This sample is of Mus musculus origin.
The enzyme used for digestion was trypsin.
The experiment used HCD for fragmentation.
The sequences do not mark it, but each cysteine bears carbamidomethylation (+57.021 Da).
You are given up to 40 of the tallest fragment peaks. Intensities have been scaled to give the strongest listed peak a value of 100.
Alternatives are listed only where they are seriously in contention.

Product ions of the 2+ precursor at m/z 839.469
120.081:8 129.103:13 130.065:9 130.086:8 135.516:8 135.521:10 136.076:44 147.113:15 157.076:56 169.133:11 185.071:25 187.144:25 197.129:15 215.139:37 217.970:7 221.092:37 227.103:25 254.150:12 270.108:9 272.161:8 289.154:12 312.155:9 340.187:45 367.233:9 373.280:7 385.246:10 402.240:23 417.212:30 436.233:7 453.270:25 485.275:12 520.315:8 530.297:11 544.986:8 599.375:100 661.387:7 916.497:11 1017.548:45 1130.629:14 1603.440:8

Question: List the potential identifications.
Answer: YGLTLLTTTDPELIK (confidence 99%)

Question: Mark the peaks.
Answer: 147.113 (y(1)), 373.280 (y(3)), 599.375 (y(5)), 916.497 (y(8)), 1017.548 (y(9)), 1130.629 (y(10)), 221.092 (b(2)), 661.387 (b(6)), 129.103 (y(1)-H2O), 130.086 (y(1)-NH3), 417.212 (b(4)-H2O), 530.297 (b(5)-H2O), 187.144 (int. LT-CO), 197.129 (int. LT-H2O), 215.139 (int. LT), 227.103 (int. PE), 254.150 (int. GLT-H2O), 272.161 (int. GLT), 340.187 (int. PEL), 385.246 (int. GLTL), 453.270 (int. PELI), 136.076 (immonium Y)

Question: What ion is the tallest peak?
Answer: The peak at m/z 599.375 comes from y(5), that is, the last 5 residues (PELIK), charge 1+.

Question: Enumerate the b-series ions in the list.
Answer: b2 and b6.

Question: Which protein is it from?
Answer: Mitotic spindle assembly checkpoint protein MAD2A (Mad2l1, Q9Z1B5), residues 49 to 63.

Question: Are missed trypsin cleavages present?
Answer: None were missed.